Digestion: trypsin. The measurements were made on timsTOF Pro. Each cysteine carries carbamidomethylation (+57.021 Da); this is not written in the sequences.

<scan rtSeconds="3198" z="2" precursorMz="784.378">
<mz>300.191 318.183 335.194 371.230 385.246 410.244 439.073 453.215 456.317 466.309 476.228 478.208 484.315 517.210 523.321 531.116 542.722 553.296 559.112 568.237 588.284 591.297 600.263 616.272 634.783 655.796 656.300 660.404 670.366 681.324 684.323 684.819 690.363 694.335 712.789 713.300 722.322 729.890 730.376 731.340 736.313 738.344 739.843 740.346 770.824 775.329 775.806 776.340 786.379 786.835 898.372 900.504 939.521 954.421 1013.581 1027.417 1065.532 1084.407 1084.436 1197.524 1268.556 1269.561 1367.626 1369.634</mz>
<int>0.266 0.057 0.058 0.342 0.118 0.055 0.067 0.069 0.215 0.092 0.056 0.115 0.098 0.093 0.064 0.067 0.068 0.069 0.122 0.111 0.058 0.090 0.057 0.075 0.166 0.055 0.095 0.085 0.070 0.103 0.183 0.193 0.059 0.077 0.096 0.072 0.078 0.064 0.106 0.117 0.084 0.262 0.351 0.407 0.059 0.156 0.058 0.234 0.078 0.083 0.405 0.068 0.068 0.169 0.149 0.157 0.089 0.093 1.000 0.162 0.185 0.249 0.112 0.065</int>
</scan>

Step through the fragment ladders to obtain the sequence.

The precursor ion at m/z 784.378 carries charge 2+, so its neutral mass is 1566.741 Da.

Reading from the C-terminal end, the y series starts at water plus a proton (19.018):
y ion 453.215: +434.197 = an open gap
y ion 568.237: +115.022 = D
y ion 681.324: +113.087 = L/I
y ion 738.344: +57.020 = G
y ion 898.372: +160.028 = C(+57.02)
y ion 1027.417: +129.045 = E
y ion 1084.436: +57.019 = G
y ion 1197.524: +113.088 = L/I
y ion 1268.556: +71.032 = A
y ion 1367.626: +99.070 = V
MH+ - last y ion: 200.12 = maybe L/I + S, or T + V; order not shown

Beginning at a proton (1.007), read the b ions from the N-terminus:
b ion 300.191: +299.184 = an open gap
b ion 371.230: +71.039 = A
b ion 484.315: +113.085 = L/I

Putting the steps together: [gap 200.12]VALGECGLD[gap 434.197]. This is not a full sequence. Each L may be isoleucine.

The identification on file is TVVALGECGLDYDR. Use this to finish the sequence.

- TV: calculated 200.116, observed 200.12
- YDR: calculated 434.191, observed 434.197
The peptide's calculated mass is 1566.735 Da.

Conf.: 99%
Identified fragments: y9 = 1084.44; y7 = 898.37; b4 = 371.23; b3 = 300.19; y6 = 738.34; y11+i = 1269.56; a5 = 456.32; y12(2+)+i = 684.82; y11 = 1268.56; y12(2+) = 684.32; y11(2+) = 634.78; y10 = 1197.52; y8 = 1027.42; y12 = 1367.63; y4 = 568.24; y5 = 681.32; b5 = 484.32; b5-H2O = 466.31; y3 = 453.22; y9(2+) = 542.72; b6-H2O = 523.32